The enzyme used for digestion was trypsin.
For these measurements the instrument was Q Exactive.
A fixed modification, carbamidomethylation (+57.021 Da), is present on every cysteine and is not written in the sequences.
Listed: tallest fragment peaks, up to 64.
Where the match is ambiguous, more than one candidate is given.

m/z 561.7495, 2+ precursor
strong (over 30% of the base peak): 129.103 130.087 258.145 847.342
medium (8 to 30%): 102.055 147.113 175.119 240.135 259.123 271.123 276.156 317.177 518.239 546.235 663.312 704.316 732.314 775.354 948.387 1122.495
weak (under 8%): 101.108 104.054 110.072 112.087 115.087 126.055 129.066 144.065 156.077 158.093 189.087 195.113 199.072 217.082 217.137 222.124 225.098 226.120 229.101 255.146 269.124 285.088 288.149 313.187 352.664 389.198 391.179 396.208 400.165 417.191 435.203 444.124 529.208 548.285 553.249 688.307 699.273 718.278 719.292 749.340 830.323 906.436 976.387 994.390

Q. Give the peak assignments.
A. 847.342 (b6); 129.103 (y1-H2O); 258.145 (y2-H2O); 130.087 (y1-NH3); 147.113 (y1); 546.235 (b4); 271.123 (b2-NH3); 102.055 (imm E); 518.239 (a4); 276.156 (y2); 732.314 (b5); 948.387 (a7); 1122.495 (p); 704.316 (a5); 104.054 (imm M); 400.165 (b3-NH3); 417.191 (b3); 288.149 (b2); 529.208 (b4-NH3); 976.387 (b7); 389.198 (a3); 101.108 (imm K); 391.179 (y3); 112.087 (imm R-NH3)

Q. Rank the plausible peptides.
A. {"MREEWDEK": "99%"}

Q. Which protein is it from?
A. CobW C-terminal domain-containing protein (HMPREF9195_02029, A0AA87TE72, Treponema medium), residues 380 to 387.

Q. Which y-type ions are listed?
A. y1, y2 and y3.

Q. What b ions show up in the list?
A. b2, b3, b4, b5, b6 and b7.

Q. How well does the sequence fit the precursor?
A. Error +2.9 ppm vs. calculated m/z 561.7479.